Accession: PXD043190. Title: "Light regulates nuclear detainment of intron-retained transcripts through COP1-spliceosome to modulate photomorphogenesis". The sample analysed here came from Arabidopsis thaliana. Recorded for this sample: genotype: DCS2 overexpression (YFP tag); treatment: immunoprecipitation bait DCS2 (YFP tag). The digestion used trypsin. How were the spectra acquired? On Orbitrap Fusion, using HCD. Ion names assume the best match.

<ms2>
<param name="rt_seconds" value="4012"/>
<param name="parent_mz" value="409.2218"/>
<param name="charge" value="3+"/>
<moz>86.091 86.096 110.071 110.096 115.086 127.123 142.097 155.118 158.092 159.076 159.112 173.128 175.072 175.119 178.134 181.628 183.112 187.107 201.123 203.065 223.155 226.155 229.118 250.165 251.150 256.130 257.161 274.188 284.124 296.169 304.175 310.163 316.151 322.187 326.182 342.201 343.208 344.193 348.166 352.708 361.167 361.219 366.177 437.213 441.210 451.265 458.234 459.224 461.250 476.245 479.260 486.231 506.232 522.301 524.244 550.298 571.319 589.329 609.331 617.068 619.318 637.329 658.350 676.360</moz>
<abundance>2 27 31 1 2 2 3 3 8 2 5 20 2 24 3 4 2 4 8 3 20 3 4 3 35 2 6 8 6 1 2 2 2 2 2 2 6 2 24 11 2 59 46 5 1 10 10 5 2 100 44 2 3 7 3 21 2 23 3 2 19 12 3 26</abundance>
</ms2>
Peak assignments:
86.096  imm L/I
110.071  imm H
158.092  y1-NH3
159.076  internal AS
159.112  internal SV-CO
173.128  internal SL-CO
175.072  internal DS-CO
175.119  y1
183.112  internal SL-H2O
187.107  internal SV
201.123  internal SL
203.065  internal DS
223.155  a2
229.118  internal LD
251.150  b2
257.161  y2-NH3
274.188  y2
310.163  b6-H2O++
316.151  internal SLD
342.201  internal LDL
343.208  y3-H2O
344.193  y3-NH3
348.166  b3-H2O
361.219  y3
366.177  b3
451.265  a4
458.234  y4-H2O
459.224  y4-NH3
461.250  b4-H2O
476.245  y4
479.260  b4
522.301  a5
550.298  b5
571.319  y5-H2O
589.329  y5
609.331  a6
619.318  b6-H2O
637.329  b6
658.350  y6-H2O
676.360  y6
Matches:
1) HLDLASLDSVR	99%
Modifications: none; Precursor error: -2.2 ppm; Share of listed intensity explained: 90%; Bonds covered: 9 of 10; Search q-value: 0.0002; Cleavage: one end was not made by the enzyme